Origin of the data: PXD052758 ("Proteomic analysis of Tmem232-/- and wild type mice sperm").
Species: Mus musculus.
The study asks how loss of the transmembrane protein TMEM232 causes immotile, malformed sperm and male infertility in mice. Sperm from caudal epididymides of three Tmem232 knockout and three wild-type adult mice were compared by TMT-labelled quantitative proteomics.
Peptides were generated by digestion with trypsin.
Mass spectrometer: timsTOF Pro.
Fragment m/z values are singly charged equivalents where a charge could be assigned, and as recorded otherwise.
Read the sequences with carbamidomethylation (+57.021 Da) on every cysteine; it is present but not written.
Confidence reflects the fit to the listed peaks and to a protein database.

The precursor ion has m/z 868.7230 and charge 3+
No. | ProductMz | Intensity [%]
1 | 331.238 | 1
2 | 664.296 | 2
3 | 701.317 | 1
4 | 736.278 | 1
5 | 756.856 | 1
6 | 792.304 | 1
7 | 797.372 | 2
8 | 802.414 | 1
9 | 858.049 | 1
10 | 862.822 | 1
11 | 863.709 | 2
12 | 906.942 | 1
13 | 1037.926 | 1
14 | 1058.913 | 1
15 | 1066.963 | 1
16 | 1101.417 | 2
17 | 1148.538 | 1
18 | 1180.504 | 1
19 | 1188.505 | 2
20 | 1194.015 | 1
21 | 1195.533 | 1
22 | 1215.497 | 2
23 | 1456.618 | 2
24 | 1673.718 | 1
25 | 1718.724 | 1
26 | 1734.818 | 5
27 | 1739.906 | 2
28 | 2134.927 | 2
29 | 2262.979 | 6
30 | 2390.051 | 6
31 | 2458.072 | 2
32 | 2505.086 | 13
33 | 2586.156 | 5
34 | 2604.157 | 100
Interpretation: VN[Deamidated]KECCHGDLLECADDRAELAK
Probability: 85%
Modifications: deamidation on N2; Formula: C104H170N32O40S3; Monoisotopic mass: 2603.1414 Da; Explained intensity: 77%; Bonds covered: 10 of 21; Taxon: Mus musculus; Precursor neutral mass: 2603.147 Da
Ions assigned: 331.238 is y3, 1148.538 is y10, 906.942 is y16^2, 1066.963 is y18^2, 2390.051 is y20, 1195.533 is y20^2, 2505.086 is y21, 792.304 is b6, 1101.417 is b9, 664.296 is b11^2, 1456.618 is b12, 1194.015 is b20^2, 2458.072 is b21, 2604.157 is p